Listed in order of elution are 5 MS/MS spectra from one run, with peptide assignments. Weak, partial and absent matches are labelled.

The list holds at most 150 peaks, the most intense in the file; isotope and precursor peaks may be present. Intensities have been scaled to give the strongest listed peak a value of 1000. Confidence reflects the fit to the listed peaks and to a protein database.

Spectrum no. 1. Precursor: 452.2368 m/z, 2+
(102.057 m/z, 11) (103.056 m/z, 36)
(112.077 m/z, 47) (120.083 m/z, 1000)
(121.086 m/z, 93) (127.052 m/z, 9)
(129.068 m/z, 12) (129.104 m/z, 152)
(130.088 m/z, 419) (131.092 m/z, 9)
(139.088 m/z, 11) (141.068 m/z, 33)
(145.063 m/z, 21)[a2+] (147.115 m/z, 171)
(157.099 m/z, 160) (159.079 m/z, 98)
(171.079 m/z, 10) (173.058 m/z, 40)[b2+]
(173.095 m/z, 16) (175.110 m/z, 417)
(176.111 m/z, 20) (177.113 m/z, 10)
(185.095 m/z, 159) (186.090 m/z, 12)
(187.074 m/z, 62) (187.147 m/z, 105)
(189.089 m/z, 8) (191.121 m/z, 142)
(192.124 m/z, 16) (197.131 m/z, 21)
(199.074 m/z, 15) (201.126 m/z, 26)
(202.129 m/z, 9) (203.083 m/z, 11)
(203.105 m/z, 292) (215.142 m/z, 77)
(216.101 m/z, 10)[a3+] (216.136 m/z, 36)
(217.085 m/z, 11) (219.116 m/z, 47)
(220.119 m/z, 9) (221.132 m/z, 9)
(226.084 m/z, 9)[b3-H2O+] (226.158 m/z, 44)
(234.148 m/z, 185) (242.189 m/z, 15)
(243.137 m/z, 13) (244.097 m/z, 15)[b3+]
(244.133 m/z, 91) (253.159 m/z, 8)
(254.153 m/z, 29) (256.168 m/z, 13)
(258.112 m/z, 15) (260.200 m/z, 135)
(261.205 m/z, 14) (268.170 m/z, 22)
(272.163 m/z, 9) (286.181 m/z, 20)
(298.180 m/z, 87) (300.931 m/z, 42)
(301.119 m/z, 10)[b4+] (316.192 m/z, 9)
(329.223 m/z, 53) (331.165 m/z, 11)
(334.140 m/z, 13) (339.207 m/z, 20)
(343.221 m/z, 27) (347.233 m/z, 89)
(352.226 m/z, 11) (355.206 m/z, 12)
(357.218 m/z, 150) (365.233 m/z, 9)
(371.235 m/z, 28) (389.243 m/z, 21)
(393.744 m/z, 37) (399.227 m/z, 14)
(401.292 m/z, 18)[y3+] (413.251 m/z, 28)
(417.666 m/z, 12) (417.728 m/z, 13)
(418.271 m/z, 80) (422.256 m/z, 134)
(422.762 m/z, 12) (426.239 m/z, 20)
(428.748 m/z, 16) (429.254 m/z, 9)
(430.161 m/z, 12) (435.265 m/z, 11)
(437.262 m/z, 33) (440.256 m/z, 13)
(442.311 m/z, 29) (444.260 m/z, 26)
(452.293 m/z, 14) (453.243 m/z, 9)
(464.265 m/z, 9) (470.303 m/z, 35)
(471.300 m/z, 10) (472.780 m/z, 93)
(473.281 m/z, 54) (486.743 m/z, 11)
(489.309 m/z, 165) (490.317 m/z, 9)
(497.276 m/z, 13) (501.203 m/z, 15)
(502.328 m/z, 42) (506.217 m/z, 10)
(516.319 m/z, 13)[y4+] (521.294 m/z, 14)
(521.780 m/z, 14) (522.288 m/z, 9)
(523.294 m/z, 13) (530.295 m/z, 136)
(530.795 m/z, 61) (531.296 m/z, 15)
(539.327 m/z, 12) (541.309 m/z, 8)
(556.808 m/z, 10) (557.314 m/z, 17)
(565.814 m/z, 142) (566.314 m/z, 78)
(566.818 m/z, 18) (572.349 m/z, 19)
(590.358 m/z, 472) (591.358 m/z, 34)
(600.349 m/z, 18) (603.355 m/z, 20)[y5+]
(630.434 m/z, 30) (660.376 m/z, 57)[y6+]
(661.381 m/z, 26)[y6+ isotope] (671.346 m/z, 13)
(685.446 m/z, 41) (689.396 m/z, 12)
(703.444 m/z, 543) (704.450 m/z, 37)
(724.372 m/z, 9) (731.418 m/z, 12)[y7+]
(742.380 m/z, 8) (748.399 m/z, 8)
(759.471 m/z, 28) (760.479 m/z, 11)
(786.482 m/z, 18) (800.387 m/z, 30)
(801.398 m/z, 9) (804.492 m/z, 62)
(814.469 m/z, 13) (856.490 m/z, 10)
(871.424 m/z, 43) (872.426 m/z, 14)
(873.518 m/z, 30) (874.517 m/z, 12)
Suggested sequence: N[Deamidated]GAGSDLIR
Conf.: 55%
Alternatives: NENGTQLK (5%)
Different peptides fit this precursor.

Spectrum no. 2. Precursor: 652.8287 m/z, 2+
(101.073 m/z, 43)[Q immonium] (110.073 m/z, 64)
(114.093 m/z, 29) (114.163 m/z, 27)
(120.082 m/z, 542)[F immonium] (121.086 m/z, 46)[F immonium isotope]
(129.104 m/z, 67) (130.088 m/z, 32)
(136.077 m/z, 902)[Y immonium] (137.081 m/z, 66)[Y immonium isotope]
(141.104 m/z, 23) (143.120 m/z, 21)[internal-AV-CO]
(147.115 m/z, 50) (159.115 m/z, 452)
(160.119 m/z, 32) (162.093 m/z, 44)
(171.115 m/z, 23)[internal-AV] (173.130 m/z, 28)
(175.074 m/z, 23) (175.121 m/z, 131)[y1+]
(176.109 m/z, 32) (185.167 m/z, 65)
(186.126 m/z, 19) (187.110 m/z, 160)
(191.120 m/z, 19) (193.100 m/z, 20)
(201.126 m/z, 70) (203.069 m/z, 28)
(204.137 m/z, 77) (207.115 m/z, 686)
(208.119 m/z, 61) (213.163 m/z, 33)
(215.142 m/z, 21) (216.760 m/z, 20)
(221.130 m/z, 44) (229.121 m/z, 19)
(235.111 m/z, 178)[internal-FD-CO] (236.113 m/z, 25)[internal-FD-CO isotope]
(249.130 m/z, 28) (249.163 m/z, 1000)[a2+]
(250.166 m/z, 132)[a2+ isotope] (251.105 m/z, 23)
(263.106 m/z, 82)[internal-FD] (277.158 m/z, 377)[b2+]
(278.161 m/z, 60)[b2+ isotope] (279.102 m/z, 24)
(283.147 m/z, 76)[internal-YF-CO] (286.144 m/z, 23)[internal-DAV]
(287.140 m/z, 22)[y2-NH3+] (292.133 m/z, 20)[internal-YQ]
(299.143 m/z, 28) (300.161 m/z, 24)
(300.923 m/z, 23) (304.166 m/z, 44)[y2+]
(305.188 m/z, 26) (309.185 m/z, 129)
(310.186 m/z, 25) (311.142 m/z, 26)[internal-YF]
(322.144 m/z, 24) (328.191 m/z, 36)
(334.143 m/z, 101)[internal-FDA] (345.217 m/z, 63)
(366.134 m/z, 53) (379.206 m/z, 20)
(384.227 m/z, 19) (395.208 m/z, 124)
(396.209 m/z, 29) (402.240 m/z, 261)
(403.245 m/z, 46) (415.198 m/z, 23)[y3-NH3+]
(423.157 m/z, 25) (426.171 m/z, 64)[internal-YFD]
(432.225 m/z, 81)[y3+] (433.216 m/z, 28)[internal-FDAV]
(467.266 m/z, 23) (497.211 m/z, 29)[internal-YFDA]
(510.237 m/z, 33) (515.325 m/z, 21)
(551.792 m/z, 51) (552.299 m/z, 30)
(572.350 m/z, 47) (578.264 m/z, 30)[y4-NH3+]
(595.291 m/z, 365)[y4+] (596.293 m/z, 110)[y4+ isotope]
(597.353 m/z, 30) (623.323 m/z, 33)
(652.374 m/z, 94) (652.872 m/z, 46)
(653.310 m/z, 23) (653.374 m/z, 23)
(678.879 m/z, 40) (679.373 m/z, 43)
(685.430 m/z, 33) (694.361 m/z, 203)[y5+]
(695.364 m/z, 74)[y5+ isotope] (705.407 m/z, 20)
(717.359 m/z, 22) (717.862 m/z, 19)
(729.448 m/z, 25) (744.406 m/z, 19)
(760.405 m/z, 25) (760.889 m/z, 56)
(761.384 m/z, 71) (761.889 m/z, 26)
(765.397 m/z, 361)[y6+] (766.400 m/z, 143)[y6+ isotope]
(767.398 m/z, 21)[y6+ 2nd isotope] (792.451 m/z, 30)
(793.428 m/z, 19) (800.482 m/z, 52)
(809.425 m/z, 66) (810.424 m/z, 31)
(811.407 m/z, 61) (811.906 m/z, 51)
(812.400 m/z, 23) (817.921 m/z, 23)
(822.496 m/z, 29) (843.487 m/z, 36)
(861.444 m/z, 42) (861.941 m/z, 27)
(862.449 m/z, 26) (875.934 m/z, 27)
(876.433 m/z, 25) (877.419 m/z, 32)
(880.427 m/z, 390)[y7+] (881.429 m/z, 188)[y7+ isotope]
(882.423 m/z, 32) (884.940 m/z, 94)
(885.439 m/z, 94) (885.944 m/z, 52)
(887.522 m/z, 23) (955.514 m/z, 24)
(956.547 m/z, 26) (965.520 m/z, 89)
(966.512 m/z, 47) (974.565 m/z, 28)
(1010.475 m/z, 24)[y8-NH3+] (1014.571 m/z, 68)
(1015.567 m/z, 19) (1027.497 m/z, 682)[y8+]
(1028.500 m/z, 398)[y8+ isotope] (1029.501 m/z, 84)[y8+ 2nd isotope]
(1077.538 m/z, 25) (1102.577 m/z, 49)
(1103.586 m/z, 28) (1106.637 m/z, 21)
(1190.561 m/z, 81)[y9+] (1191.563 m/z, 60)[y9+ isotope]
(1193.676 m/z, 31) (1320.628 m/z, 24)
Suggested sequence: LYFDAVYQER isolated at M+1
Conf.: 99%
Modified residues: none
Bond coverage: 9 of 9

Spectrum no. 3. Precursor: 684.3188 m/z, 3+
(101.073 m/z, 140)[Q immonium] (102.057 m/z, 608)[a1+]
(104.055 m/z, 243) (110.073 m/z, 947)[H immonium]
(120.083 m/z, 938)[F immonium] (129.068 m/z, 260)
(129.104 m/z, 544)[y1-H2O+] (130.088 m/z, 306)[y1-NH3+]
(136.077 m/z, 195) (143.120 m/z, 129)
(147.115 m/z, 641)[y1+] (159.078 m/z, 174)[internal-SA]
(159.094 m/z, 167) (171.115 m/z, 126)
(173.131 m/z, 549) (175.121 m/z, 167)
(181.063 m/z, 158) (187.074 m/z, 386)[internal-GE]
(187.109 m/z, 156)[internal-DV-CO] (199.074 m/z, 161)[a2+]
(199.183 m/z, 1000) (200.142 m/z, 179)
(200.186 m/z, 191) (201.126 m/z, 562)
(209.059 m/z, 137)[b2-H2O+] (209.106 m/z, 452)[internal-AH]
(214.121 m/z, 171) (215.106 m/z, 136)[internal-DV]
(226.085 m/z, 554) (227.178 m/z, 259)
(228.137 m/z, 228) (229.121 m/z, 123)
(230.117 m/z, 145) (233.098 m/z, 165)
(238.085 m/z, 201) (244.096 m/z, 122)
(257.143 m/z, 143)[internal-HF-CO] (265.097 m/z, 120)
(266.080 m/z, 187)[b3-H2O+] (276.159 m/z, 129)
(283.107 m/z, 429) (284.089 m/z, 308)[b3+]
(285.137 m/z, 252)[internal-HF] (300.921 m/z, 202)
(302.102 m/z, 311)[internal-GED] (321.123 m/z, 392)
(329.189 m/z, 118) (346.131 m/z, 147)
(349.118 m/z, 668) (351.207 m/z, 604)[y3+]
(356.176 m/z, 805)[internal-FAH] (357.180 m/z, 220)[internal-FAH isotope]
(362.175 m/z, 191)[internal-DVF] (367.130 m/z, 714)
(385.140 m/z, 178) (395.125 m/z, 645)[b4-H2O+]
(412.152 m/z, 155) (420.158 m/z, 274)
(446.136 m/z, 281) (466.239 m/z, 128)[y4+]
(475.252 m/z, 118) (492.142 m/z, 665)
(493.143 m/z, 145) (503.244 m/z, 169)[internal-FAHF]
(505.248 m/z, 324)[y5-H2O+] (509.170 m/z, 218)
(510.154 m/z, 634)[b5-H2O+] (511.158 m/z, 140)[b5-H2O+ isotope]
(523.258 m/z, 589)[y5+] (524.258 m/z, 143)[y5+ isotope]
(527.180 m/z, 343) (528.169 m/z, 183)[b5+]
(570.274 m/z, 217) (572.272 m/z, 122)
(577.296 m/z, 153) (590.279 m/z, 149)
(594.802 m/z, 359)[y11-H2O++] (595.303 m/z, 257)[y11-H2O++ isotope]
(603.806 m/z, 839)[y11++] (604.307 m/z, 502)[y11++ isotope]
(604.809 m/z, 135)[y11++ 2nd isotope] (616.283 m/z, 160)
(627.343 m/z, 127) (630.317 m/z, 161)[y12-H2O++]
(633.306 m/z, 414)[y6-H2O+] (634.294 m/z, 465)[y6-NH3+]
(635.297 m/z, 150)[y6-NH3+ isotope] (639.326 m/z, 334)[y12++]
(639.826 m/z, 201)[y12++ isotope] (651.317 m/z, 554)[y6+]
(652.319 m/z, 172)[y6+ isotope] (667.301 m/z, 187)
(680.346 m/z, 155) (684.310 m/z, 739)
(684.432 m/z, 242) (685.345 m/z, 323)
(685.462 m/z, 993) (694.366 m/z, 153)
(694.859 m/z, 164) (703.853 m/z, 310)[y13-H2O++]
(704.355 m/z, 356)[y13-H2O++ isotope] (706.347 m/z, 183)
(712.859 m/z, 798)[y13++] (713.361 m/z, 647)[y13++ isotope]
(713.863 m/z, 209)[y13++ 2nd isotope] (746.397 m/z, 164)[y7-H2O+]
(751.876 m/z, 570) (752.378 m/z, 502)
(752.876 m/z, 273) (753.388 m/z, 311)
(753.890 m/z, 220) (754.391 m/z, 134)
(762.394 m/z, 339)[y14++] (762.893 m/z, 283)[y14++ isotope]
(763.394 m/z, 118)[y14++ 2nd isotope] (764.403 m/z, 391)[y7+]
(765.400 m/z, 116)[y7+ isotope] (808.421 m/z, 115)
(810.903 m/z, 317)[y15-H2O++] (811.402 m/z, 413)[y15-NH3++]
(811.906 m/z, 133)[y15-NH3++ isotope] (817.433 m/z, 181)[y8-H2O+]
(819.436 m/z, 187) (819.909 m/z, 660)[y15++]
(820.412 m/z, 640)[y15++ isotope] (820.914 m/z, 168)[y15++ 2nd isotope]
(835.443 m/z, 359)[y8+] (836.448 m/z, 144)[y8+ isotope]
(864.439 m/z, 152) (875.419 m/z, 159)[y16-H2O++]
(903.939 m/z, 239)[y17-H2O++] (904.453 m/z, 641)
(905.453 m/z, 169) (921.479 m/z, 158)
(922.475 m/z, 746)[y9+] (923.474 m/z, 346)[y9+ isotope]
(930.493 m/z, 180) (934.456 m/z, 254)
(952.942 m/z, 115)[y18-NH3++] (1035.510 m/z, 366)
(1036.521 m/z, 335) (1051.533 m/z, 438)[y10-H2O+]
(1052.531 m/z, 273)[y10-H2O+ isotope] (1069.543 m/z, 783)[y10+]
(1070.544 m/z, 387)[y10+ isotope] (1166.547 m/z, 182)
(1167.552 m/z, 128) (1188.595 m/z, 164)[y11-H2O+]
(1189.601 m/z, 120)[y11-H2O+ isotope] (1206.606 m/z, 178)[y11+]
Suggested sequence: EN[Ammonia-loss]GEDVFAHFSAIQGDGFK
Conf.: 70%

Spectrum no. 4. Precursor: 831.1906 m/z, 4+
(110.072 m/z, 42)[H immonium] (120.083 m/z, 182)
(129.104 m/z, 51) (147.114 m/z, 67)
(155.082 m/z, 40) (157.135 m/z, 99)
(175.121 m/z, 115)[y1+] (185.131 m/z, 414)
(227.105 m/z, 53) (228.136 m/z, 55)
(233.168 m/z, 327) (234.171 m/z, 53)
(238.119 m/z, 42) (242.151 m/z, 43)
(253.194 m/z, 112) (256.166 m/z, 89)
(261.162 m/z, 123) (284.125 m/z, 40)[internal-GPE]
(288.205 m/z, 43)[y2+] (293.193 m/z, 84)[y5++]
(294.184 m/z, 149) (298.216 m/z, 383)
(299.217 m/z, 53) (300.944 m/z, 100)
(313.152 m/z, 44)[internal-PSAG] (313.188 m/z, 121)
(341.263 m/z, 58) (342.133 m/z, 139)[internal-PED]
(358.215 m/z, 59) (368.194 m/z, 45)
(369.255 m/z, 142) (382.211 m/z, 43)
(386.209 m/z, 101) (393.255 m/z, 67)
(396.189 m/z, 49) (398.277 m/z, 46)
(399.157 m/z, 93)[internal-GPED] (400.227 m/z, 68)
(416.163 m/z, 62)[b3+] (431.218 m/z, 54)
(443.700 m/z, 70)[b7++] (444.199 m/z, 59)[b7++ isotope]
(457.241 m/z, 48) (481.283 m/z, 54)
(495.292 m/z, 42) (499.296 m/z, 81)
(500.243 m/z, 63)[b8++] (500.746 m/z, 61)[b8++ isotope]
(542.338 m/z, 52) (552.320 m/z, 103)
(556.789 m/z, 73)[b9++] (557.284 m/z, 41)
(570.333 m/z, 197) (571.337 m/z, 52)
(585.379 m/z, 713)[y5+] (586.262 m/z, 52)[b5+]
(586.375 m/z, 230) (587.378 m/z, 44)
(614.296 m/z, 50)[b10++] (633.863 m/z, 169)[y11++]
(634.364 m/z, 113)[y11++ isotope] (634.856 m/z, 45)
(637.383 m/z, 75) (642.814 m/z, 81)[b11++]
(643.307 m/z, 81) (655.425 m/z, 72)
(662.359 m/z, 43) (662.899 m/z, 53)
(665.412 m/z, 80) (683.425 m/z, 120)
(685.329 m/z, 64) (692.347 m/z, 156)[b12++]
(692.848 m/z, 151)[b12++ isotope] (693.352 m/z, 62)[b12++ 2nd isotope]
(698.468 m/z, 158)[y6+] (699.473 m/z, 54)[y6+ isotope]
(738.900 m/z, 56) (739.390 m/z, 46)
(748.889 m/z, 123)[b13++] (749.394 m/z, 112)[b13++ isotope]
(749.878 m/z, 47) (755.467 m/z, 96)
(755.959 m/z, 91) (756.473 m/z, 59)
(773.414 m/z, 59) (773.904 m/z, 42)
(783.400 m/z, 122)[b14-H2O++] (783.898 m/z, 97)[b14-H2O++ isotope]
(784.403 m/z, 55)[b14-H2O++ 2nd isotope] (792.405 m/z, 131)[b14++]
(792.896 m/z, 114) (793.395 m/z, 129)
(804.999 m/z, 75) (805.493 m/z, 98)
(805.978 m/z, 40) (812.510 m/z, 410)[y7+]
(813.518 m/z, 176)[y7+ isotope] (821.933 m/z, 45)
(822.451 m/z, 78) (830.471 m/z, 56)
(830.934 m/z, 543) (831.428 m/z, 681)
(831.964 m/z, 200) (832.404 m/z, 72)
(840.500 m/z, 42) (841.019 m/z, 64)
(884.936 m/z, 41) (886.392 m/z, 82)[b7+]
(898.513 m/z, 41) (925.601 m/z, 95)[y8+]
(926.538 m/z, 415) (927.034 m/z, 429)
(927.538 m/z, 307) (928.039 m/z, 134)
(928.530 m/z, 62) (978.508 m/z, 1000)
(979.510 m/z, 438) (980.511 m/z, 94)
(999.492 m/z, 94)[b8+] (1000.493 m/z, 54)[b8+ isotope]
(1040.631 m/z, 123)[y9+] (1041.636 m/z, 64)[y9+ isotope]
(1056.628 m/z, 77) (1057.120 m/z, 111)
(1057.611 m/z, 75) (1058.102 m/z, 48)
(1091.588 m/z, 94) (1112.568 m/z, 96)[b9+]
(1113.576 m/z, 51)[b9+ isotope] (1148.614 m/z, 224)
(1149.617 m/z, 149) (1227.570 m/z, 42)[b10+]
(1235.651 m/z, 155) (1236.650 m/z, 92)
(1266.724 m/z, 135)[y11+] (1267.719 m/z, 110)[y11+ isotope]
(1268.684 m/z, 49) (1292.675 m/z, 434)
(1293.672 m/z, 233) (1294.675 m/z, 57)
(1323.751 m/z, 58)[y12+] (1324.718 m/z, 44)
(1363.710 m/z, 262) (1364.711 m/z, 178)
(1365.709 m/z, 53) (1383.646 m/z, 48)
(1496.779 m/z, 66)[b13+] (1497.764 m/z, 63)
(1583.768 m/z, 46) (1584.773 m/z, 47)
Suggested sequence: DYHGLYHILN[Deamidated]GVISPSAGTGPEDINLPSLIR isolated at M+2
Conf.: 90%
Modified residues: deamidation on N10
Bond coverage: 19 of 30

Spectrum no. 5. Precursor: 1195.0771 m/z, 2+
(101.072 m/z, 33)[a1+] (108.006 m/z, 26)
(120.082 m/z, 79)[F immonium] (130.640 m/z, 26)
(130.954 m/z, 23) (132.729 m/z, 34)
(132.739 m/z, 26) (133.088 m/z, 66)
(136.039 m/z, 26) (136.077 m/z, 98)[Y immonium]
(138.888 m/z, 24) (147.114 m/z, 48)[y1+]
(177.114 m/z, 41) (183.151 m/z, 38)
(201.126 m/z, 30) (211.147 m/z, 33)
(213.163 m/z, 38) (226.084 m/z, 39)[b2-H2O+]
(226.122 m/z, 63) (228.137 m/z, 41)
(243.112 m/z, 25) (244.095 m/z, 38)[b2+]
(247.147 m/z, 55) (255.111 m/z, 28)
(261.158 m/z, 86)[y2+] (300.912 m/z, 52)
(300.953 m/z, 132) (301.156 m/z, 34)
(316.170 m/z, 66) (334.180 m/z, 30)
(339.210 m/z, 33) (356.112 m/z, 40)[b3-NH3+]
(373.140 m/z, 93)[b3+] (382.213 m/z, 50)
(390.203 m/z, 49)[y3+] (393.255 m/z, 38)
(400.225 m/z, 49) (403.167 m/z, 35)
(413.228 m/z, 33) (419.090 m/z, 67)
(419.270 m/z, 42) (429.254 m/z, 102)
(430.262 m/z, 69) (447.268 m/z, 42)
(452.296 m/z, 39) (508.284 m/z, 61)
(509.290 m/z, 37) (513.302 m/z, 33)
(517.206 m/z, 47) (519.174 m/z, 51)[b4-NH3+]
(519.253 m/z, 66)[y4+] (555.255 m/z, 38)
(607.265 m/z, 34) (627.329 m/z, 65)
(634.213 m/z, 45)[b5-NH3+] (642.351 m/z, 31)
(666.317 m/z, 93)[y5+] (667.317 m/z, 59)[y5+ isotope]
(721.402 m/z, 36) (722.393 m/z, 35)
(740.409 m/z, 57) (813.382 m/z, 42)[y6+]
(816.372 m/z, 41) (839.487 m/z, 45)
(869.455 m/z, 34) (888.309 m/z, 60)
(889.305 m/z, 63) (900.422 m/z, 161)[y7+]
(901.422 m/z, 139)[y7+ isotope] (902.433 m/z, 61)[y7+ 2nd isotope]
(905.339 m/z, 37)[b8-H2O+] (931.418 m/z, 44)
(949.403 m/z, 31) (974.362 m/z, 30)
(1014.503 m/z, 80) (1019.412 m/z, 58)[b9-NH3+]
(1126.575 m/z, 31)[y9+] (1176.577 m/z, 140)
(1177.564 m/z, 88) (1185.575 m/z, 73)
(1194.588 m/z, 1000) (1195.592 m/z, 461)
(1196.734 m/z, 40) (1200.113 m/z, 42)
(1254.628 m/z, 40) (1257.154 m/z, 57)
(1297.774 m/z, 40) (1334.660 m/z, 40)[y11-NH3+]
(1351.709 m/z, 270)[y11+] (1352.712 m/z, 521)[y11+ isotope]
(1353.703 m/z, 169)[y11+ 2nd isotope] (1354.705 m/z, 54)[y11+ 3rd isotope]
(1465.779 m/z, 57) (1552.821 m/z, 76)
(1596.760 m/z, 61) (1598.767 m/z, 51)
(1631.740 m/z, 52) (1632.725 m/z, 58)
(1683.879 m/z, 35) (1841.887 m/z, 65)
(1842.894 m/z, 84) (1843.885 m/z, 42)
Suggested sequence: QDEYDGQSLPQLLSFFEENK isolated at M+2
Conf.: 99%
Modified residues: none
Bond coverage: 11 of 19

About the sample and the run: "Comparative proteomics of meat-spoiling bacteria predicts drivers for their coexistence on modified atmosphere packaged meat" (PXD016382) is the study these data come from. Conditions of this sample: material: bacterial cells; medium: meat simulation medium; time: exponential growth phase. Digestion: trypsin. Peptides were fragmented with HCD and the spectra were recorded on Q Exactive HF-X.